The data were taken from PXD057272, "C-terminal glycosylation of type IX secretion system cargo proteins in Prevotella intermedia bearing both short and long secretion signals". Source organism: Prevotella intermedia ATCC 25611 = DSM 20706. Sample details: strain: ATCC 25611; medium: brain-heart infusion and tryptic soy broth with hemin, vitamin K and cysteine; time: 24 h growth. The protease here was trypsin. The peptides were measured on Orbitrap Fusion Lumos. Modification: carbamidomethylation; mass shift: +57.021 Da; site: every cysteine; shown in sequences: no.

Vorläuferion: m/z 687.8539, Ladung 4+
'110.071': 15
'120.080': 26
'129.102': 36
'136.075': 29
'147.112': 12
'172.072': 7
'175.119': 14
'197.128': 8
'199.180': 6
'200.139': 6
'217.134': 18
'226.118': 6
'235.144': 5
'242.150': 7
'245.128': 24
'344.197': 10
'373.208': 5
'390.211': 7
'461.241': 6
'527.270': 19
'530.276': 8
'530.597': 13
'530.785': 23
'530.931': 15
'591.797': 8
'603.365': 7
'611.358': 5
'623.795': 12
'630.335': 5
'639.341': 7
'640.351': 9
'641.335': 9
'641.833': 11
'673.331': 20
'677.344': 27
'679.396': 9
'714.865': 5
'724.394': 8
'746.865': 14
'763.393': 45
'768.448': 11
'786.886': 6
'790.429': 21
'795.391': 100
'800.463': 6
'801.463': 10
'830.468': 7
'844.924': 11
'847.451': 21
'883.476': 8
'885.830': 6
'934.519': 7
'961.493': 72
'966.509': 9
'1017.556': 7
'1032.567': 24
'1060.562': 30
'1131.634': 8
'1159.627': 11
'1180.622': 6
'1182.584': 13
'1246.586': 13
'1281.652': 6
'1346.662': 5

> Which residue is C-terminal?
Arginine (R)

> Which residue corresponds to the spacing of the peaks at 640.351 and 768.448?
Subtraction gives 128.097, which matches the residue mass of lysine (K) (128.095).

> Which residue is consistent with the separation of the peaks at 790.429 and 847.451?
Delta = 57.022; match: glycine (G) (residue mass 57.021).

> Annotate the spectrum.
y1 +R (175.119); y3 +NT (390.211); y4 +H (527.270); y5 +I (640.351); y6 +K (768.448); y7 +D (883.476); y10 +SEM(ox) (1246.586); y10(2+) (623.795); y11(2+) +V (673.331); y12(2+) +F (746.865); y13(2+) +P (795.391); y13(3+) (530.597); y14(2+) +V (844.924); b4 (530.276); b5 +F (677.344); b6 +L (790.429); b7 +G (847.451); b8 +N (961.493); b9 +V (1060.562); b9(2+) (530.785); b10 +V (1159.627); y8-CH4SO (966.509); y10-CH4SO (1182.584); y10-CH4SO(2+) (591.797); y11-CH4SO (1281.652); y11-CH4SO(2+) (641.335); y12-CH4SO(2+) (714.865); y13-CH4SO(2+) (763.393); y13-NH3(2+) (786.886); a9 (1032.567); a10 (1131.634); internal GN (172.072); internal VP (197.128); internal PF-CO (217.134); internal PF (245.128); internal VPF (344.197); H immonium (110.071); F immonium (120.080); y13(3+)+i (530.931); y11-CH4SO(2+)+i (641.833)

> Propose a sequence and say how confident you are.
RLMEFLGNVVPFVSEM(ox)DKIHNTR
Assignment confidence: 99%

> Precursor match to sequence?
Taking 687.8545 as the calculated m/z, the error equals -0.8 ppm.

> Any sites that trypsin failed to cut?
Number missed: 2, directly after R1 and K18.

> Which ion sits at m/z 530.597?
The ion y13(3+) accounts for m/z 530.597: the last 13 residues (PFVSEMDKIHNTR), charge 3+.